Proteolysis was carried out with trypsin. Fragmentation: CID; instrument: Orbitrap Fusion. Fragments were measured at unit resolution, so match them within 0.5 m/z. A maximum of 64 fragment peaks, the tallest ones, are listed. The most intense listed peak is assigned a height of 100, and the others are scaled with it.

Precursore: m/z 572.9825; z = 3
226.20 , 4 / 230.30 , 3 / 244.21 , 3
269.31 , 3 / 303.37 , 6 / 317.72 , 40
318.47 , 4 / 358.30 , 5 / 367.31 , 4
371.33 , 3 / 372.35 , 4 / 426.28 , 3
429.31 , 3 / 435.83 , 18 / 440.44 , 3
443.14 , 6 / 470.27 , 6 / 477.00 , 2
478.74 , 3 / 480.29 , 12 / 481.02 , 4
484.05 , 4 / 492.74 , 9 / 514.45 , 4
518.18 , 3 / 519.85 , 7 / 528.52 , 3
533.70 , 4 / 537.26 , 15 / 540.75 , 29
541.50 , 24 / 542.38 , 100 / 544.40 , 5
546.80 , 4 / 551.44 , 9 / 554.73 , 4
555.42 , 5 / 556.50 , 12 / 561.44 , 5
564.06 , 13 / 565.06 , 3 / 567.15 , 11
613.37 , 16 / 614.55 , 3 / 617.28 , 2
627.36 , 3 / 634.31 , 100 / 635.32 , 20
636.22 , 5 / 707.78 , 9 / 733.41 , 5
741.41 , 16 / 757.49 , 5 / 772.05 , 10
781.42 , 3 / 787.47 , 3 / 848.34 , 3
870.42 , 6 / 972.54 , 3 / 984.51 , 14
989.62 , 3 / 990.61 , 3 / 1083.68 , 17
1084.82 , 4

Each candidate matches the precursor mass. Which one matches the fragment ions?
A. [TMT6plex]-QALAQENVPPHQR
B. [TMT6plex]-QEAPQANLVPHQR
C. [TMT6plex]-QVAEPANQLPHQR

[TMT6plex]-QALAQENVPPHQR, option A. Compare the matched b and y ions: 18 for A, 9 for B and 8 for C.

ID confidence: confident
Labelled peaks: y(5)++ at 317.72, b(1) at 358.30, y(6)++ at 367.31, b(2) at 429.31, b(6)++ at 435.83, b(7)++ at 492.74, y(4) at 537.26, b(3) or b(8)++ at 542.38, prec-H2O+++ at 567.15, b(4) at 613.37, b(4) iso1 at 614.55, y(5)-NH3 at 617.28, y(5) at 634.31, y(5) iso1 at 635.32, b(11)++ at 707.78, y(6) at 733.41, b(5) at 741.41, b(12)++ at 772.05, b(6) at 870.42, b(7) at 984.51, b(8) at 1083.68, b(8) iso1 at 1084.82